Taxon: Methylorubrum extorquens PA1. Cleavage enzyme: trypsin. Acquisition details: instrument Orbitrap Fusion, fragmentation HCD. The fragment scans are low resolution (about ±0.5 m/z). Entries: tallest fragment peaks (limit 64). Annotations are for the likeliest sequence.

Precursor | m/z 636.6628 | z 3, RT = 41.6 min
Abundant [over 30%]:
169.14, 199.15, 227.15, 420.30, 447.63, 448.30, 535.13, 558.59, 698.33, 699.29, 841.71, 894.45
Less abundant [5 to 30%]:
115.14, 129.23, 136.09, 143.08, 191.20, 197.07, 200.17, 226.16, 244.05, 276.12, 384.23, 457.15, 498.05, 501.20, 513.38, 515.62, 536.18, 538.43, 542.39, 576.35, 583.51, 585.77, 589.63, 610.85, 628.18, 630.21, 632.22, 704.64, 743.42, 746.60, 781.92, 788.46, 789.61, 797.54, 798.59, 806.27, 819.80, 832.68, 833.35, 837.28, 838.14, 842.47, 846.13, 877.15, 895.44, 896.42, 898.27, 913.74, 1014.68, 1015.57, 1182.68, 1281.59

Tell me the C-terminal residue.
R, arginine.

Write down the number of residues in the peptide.
Number of residues: 18.

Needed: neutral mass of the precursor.
The neutral mass is 1906.967 Da, from (m/z − 1.00728) × 3.

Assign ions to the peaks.
420.30 is y4 | 535.13 is y5 | 698.33 is y6 | 894.45 is y8 | 447.63 is y8^2 | 806.27 is y15^2 | 841.71 is y16^2 | 898.27 is y17^2 | 227.15 is b2 | 628.18 is b6 | 457.15 is b9^2 | 1014.68 is b10 | 788.46 is b15^2 | 199.15 is a2 | 797.54 is y7 or y15-NH3^2 | 136.09 is imm. Y | 536.18 is y5+i | 699.29 is y6+i | 895.44 is y8+i | 1015.57 is b10+i

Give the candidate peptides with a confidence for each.
1. LIASDKVEGTPVYDSTGR (near certain)

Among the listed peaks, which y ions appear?
y4, y5, y6, y8, y15, y16 and y17.

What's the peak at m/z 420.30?
The ion observed at m/z 420.30 is y4. It represents the last 4 residues (STGR), charge 1+.

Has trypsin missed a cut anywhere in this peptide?
1 left uncut: after K6.

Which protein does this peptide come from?
PRC-barrel domain-containing protein (TK0001_2616, A0A2N9APF5), residues 35 to 52; number of other genes with the same peptide: 1.